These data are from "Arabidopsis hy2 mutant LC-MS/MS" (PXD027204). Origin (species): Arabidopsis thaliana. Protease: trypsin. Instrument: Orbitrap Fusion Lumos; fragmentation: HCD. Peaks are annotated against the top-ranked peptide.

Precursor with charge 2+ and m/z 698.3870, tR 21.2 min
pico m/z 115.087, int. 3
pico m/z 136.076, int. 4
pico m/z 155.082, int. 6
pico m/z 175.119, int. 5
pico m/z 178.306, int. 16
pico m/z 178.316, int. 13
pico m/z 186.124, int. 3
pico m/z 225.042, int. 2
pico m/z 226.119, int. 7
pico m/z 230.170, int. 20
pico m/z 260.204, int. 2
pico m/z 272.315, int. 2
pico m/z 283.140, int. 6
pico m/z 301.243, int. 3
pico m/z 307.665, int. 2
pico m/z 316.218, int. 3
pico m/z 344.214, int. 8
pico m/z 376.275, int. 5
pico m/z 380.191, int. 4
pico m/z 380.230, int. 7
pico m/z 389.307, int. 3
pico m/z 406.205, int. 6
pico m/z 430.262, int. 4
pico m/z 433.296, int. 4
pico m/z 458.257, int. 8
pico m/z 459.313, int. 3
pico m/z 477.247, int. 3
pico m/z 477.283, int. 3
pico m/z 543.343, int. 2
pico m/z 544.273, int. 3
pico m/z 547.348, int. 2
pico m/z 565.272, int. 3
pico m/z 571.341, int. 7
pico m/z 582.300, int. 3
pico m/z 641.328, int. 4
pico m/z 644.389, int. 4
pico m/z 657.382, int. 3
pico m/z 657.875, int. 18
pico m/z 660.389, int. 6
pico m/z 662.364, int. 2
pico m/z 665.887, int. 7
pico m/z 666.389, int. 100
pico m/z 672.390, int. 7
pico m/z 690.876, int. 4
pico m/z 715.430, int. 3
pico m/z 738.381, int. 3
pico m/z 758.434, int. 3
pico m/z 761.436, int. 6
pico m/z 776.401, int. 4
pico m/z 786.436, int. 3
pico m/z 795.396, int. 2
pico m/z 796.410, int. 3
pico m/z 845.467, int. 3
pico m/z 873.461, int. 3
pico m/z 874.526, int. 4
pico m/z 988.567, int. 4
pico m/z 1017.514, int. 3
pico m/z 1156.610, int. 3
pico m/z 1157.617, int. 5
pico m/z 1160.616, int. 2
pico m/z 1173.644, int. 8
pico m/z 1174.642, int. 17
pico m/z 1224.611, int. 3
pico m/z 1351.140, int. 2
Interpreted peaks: y1 = 376.275; b1 = 344.214; b2 = 458.257; b3 = 571.341; b4 = 672.390; b5 = 786.436; b6 = 873.461; y2-CH4SO = 459.313; y4-CH4SO = 660.389; y5-CH4SO = 761.436; y6-CH4SO = 874.526; y7-CH4SO = 988.567; a1 = 316.218; a2 = 430.262; a3 = 543.343; a5 = 758.434; a6 = 845.467; parent-CH4SO(2+) = 666.389; whole tag = 230.170
Best match: (+229.16)-NNLTNSM(+15.99)K(+229.16) - 0.90
Molecular formula: C52[13C]8H104N14[15N]2O19S; Error: +0.1 ppm; Matched intensity: 48%; Neutral mass: 1394.759 Da